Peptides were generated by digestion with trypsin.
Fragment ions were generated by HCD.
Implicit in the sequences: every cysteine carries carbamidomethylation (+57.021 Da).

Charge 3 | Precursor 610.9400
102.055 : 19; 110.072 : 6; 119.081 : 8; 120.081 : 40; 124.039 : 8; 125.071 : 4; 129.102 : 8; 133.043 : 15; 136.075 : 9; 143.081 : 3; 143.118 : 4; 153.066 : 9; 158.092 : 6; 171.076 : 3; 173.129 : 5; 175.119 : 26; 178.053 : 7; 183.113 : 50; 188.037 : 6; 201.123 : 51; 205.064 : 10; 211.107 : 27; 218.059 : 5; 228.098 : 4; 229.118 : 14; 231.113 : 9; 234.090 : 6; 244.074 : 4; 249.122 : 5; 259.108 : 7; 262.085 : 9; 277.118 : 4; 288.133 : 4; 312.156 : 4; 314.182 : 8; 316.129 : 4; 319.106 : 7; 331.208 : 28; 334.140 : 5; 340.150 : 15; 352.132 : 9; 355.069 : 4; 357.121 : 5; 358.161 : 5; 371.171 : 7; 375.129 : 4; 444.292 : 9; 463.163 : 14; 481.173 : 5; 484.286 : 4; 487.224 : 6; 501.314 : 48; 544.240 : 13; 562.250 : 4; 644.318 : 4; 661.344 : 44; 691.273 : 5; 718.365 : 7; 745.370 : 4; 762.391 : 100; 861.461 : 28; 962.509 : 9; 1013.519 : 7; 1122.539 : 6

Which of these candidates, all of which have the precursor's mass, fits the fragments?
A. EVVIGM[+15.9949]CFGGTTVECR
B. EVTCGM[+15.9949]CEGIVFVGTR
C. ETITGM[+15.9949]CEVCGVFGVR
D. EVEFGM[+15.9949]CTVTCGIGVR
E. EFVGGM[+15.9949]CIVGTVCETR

D, which is EVEFGM[+15.9949]CTVTCGIGVR. The b and y ions that match come to 2 for A, 2 for B, 2 for C, 12 for D and 2 for E.

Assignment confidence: good, 90%
Annotated peaks: 762.391 (y7+); 201.123 (a2+); 501.314 (y5+); 661.344 (y6+); 120.081 (imm F); 331.208 (y3+); 861.461 (y8+); 211.107 (b2-H2O+); 175.119 (y1+); 102.055 (a1+); 133.043 (imm C(cam)); 340.150 (b3-H2O+); 229.118 (b2+); 544.240 (b5-H2O+); 205.064 (int GM[+15.9949]); 962.509 (y9+); 444.292 (y4+); 352.132 (int FGM[+15.9949]); 262.085 (int CT); 314.182 (y3-NH3+); 319.106 (int TCG); 259.108 (int EF-H2O); 234.090 (int CT-CO); 158.092 (y1-NH3+); 1122.539 (y10+); 218.059 (int CG); 481.173 (int EFGM[+15.9949]); 691.273 (b6-H2O+); 334.140 (int EFG); 358.161 (b3+); 249.122 (int EF-CO); 562.250 (b5+); 484.286 (y5-NH3+); 644.318 (y6-NH3+); 244.074 (int CT-H2O); 277.118 (int EF); 316.129 (int EFG-H2O); 745.370 (y7-NH3+)